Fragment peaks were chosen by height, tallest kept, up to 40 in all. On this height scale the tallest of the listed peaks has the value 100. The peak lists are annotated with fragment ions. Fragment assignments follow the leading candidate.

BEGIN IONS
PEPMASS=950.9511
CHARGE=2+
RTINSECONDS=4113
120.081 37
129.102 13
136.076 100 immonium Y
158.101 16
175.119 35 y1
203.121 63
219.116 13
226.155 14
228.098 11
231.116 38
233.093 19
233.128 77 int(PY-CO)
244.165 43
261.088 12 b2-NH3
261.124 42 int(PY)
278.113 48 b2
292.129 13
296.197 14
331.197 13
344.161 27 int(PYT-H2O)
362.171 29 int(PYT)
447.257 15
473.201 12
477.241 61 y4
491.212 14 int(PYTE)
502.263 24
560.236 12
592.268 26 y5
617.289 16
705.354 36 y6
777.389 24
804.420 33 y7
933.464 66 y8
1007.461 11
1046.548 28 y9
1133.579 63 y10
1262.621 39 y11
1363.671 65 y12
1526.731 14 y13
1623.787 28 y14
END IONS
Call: YNPYTESIEVLDNTSR
Match confidence: firm, 99%
Other candidates: none close
Chemical formula: C82H125N21O31
Precursor mass error: +1.4 ppm
Backbone bonds with an ion: 12 of 15
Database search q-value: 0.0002
Source protein: phenylalanine 4-monooxygenase (PTSG_02154, F2U1D1)
Residues: 408-423

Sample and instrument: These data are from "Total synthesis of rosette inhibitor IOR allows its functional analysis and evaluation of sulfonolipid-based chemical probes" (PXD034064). Enzyme: trypsin.